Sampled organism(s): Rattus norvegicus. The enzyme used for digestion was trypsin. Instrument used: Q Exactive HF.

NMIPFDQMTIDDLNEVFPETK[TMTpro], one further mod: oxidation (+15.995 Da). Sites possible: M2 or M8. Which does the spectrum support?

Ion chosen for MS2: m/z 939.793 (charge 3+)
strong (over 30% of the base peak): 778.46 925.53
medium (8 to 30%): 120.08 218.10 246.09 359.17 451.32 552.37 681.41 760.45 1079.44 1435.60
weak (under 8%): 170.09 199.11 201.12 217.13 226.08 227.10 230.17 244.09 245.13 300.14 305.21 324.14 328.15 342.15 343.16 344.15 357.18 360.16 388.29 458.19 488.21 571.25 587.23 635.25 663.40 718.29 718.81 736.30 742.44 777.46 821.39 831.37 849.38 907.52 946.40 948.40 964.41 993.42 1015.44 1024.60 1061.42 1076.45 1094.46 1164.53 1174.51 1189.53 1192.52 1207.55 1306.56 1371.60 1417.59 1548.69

The observation of b2 at 246.09 and b3 at 359.17 is consistent with M8 and inconsistent with M2. The modification is assigned to M8: NMIPFDQM[Oxidation]TIDDLNEVFPETK[TMTpro].

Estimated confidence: high, 85%
Other candidates: NMIP[Oxidation]FDQMTIDDLNEVFPETK[TMTpro] (very low, 10%)
Ion assignments for the first candidate:
  120.08 imm(F)
  199.11 internal-PE-CO
  217.13 internal-PF-CO
  218.10 a2
  227.10 internal-PE
  244.09 internal-DQ
  245.13 internal-PF
  246.09 b2
  305.21 cleaved tag
  328.15 internal-PET
  342.15 b3-NH3
  343.16 internal-DLN
  344.15 internal-IDD
  357.18 internal-LNE
  359.17 b3
  360.16 internal-PFD
  451.32 y1
  458.19 internal-DDLN
  488.21 internal-PFDQ
  552.37 y2
  635.25 internal-PFDQM[Oxidation]
  663.40 y3-H2O
  681.41 y3
  736.30 internal-PFDQM[Oxidation]T
  760.45 y4-H2O
  778.46 y4
  907.52 y5-H2O
  925.53 y5
  993.42 b8
  1024.60 y6
  1076.45 b9-H2O
  1094.46 b9
  1189.53 b10-H2O
  1207.55 b10